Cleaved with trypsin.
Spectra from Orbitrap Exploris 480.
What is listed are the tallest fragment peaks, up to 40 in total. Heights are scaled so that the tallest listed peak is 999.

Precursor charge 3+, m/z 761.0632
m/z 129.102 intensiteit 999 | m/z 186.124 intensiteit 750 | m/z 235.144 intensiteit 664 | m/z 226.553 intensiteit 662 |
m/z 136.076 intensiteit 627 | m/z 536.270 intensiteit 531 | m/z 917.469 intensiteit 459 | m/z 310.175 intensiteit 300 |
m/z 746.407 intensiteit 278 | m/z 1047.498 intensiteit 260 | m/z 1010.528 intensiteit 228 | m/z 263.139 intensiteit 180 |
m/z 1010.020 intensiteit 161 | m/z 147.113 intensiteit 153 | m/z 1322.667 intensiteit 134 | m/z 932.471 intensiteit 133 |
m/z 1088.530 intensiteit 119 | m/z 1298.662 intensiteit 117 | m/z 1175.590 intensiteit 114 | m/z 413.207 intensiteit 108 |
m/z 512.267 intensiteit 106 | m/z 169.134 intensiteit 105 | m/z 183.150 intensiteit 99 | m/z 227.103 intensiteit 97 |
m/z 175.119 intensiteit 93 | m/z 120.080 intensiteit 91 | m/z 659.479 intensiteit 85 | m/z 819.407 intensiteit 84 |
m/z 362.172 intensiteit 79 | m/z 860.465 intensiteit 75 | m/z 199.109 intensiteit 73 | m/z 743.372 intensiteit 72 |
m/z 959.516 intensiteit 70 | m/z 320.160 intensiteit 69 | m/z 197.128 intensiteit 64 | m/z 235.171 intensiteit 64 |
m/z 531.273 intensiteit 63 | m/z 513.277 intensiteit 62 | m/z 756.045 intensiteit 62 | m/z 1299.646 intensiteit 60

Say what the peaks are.
  120.08 Imm-F
  129.10 y1-H2O
  136.08 Imm-Y
  147.11 y1
  169.13 internal PV-CO
  186.12 internal GK
  197.13 internal PV
  199.11 internal EP-CO
  227.10 internal EP
  235.14 a2
  263.14 b2
  310.18 y2
  320.16 b3
  536.27 y4
  746.41 y6
  819.41 y14^2
  917.47 y16^2
  932.47 y8
  959.52 b9
  1010.02 y18^2
  1010.53 y18^2+i
  1047.50 y9
  1175.59 y10
  1322.67 y11

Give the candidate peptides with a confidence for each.
  YVGKPVSEVFKDGEPLPEYK, probability 99%

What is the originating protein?
ABC-type dipeptide transport system, periplasmic component (Ferpe_2007, H9UEW1), residues 150 to 169.

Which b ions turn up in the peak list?
b2, b3 and b9.

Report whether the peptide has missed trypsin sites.
The enzyme failed to cut after K11, giving a count of 1.